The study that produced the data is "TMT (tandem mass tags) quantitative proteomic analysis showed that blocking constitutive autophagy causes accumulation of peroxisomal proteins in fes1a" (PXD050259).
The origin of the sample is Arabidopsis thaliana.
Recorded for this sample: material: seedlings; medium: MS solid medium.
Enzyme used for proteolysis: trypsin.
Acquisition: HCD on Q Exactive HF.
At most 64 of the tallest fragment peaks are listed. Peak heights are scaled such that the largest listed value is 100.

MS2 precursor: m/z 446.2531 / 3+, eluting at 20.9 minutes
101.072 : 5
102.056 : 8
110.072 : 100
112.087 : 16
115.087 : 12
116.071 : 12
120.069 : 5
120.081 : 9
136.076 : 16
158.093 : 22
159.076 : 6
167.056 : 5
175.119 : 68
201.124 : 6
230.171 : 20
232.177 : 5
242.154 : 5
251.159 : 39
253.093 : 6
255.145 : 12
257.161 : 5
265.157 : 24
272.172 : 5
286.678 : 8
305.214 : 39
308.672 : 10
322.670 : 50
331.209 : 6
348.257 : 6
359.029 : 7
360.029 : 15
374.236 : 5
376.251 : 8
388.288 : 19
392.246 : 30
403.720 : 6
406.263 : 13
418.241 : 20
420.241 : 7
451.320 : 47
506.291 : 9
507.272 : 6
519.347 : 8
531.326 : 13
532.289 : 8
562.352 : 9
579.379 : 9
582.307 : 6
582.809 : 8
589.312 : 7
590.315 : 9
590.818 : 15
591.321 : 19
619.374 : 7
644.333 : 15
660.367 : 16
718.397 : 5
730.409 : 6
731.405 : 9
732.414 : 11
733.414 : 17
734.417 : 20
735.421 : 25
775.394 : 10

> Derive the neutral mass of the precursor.
M = (m/z − 1.00728) × 3 = 1335.737 Da.

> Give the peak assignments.
175.119 [y1 +R]; 331.209 [y3 +GV]; 418.241 [y4 +S]; 531.326 [y5 +I]; 660.367 [y6 +E]; 775.394 [y7 +D]; 406.263 [b1 +(tmtpro)-T]; 403.720 [b4²⁺ +RDE]; 532.289 [b7²⁺ +ISG]; 158.093 [y1-NH3]; 257.161 [y2-NH3]; 102.056 [imm(E)]; 112.087 [imm(R-NH3)]; 305.214 [whole tag]

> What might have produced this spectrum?
(tmtpro)-TRDEISGVR (high)

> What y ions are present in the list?
y1, y3, y4, y5, y6 and y7.

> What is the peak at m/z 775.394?
mz=775.394; ion=y7; description=the last 7 residues (DEISGVR), charge 1+

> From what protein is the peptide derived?
Pyruvate dehydrogenase E1 component subunit alpha-1, mitochondrial (E1 ALPHA, P52901), residues 302 to 310; number of other genes with the same peptide: 5.

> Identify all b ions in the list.
b1, b4 and b7.